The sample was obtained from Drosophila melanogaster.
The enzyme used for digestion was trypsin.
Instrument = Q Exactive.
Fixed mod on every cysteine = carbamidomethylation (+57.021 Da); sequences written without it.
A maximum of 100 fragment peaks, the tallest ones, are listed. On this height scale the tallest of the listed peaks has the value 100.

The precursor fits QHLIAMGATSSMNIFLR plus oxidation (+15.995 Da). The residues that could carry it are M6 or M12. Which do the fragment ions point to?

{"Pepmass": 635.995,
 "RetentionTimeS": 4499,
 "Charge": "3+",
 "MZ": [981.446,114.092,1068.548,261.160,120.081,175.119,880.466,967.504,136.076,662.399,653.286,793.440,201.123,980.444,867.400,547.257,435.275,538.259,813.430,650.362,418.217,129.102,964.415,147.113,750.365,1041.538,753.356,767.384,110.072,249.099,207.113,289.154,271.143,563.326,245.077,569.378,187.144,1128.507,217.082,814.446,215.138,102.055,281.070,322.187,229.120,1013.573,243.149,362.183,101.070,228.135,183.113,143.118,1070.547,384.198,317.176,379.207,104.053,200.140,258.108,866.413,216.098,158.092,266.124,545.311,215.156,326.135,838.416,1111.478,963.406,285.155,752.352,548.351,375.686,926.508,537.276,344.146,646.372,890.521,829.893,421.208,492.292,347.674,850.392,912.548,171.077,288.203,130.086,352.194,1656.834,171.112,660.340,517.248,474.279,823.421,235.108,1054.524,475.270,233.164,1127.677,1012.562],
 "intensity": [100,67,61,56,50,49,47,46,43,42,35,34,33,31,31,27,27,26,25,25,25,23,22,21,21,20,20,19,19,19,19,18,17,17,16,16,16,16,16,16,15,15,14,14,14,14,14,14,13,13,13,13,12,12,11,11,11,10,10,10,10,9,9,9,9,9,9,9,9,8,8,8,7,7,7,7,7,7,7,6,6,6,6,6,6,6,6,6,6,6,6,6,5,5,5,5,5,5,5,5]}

The site turns out to be M6: QHLIAM[Oxidation]GATSSMNIFLR. A fit to y6 at 793.440, y8 at 967.504 and y9 at 1068.548 is obtained with M6 and not with M12.

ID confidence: firm
Fragment assignments: {"101.070": "a1", "104.053": "immonium M", "110.072": "immonium H", "120.081": "immonium F", "158.092": "y1-NH3", "175.119": "y1", "249.099": "b2-NH3", "266.124": "b2", "288.203": "y2", "362.183": "b3-NH3", "375.686": "b7-NH3^2", "379.207": "b3", "384.198": "b7^2", "435.275": "y3", "474.279": "b4-H2O", "475.270": "b4-NH3", "492.292": "b4", "545.311": "b5-H2O", "548.351": "y4", "563.326": "b5", "662.399": "y5", "750.365": "b7-NH3", "767.384": "b7", "793.440": "y6", "838.416": "b8", "880.466": "y7", "967.504": "y8", "1068.548": "y9"}